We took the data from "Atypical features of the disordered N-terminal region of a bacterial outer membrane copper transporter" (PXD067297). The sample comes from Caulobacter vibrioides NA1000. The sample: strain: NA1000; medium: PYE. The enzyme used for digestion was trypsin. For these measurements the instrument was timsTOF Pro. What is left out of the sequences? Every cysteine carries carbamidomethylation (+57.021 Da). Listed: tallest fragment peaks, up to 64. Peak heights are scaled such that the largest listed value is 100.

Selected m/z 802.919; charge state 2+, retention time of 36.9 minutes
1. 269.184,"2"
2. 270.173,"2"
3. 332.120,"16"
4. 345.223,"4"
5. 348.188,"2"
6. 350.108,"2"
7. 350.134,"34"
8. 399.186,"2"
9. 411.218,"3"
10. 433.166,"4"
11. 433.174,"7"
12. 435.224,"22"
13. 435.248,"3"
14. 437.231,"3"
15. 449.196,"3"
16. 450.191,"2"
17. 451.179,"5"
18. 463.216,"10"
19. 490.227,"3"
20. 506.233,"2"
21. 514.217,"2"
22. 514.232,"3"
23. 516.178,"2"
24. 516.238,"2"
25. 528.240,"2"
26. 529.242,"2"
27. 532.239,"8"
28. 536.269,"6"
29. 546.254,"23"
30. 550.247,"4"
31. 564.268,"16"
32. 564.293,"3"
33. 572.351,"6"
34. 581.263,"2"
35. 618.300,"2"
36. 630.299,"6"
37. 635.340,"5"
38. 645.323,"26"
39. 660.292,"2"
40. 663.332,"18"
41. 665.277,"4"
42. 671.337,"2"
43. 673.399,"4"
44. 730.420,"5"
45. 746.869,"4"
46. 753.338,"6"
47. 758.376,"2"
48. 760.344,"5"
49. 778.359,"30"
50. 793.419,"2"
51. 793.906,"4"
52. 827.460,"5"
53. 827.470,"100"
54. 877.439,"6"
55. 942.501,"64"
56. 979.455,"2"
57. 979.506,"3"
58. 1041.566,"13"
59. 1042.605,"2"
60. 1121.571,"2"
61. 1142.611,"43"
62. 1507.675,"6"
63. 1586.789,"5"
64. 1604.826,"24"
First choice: FSDITVDPGTGAVGLR
Est. probability: 99%
Modified residues: none; Elemental formula: C70H113N19O24; Calculated monoisotopic mass: 1603.8206 Da; Bond coverage: 9 of 15; Specificity: one end was not made by the enzyme
Peak labels: 332.120 (b3-H2O), 345.223 (y3), 350.134 (b3), 435.224 (a4), 463.216 (b4), 536.269 (a5), 546.254 (b5-H2O), 564.268 (b5), 572.351 (y6), 635.340 (a6), 645.323 (b6-H2O), 663.332 (b6), 673.399 (y7), 730.420 (y8), 760.344 (b7-H2O), 778.359 (b7), 793.906 (p-H2O++), 827.470 (y9), 942.501 (y10), 1041.566 (y11), 1142.611 (y12), 1604.826 (p)